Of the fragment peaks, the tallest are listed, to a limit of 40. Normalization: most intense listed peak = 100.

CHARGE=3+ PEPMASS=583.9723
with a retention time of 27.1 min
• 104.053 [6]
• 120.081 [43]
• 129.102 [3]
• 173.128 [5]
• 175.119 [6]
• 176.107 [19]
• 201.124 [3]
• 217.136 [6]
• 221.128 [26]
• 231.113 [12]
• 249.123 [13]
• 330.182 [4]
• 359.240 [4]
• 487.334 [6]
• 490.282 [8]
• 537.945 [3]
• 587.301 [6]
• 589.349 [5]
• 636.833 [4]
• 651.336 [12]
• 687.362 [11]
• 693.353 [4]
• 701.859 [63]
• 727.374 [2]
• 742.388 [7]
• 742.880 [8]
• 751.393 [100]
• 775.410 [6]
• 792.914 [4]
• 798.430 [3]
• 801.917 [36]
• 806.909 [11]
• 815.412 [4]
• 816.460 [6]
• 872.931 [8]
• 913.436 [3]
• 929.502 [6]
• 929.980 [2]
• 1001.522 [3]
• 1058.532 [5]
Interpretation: FTVTSRGPEGEVMALR
Chance of being right: 0.99
Runners-up: none
Elemental formula: C75H124N22O24S; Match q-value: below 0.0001; Observed mass: 1748.895 Da
Peak assignments: M immonium (104.05); F immonium (120.08); int. TV-CO (173.13); y1 (175.12); int. TV (201.12); a2 (221.13); b2-H2O (231.11); b2 (249.12); b3-H2O (330.18); y3 (359.24); y4 (490.28); y5 (589.35); y12 2+ (651.34); y13 2+ (701.86); y14-H2O 2+ (742.39); y14-NH3 2+ (742.88); y14 2+ (751.39); y7 (775.41); y15-H2O 2+ (792.91); y15 2+ (801.92); y10 (1058.53)

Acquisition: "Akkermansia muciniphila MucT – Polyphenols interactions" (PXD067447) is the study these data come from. The sample analysed here came from Akkermansia muciniphila ATCC BAA-835. Enzyme: trypsin. Which instrument and fragmentation? Orbitrap Exploris 480 and HCD.